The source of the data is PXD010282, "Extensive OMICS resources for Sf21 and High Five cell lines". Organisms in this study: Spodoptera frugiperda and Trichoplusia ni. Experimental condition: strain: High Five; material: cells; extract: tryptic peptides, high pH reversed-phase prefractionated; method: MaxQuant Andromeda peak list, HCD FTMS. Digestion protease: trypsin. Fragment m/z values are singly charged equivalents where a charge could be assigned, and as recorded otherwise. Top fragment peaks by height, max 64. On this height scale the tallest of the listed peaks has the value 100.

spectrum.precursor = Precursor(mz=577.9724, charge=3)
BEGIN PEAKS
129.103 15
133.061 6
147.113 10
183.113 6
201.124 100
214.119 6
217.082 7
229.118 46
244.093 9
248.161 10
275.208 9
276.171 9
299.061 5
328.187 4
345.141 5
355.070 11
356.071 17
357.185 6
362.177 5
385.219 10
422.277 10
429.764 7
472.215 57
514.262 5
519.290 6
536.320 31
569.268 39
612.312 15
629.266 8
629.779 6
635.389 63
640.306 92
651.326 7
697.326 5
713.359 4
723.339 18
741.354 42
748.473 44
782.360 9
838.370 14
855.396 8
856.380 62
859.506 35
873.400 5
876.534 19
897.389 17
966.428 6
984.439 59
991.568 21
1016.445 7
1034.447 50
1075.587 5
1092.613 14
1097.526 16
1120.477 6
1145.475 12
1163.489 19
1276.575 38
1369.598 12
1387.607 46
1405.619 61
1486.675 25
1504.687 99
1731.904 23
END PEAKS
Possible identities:
  [+42.0106]-ASRDPATDQLVNFKK - 0.99
Chemical formula: C75H122N22O25
Share of listed intensity explained: 54%
Cleavages seen: 12 of 14
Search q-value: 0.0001
Measured neutral mass: 1730.895 Da
Residues the ladder does not order: A1-R3
Peak identities: 147.113 y1 | 275.208 y2 | 422.277 y3 | 536.320 y4 | 635.389 y5 | 748.473 y6 | 876.534 y7 | 991.568 y8 | 1092.613 y9 | 357.185 b3 | 472.215 b4 | 569.268 b5 | 640.306 b6 | 741.354 b7 | 856.380 b8 | 984.439 b9 | 1097.526 b10 | 129.103 y1-H2O | 519.290 y4-NH3 | 859.506 y7-NH3 | 1075.587 y9-NH3 | 723.339 b7-H2O | 362.177 b7-H2O^2 | 838.370 b8-H2O | 966.428 b9-H2O | 612.312 a6 | 713.359 a7 | 1731.904 precursor | 214.119 internal VN | 217.082 internal TD | 244.093 internal DQ | 276.171 internal FK | 345.141 internal TDQ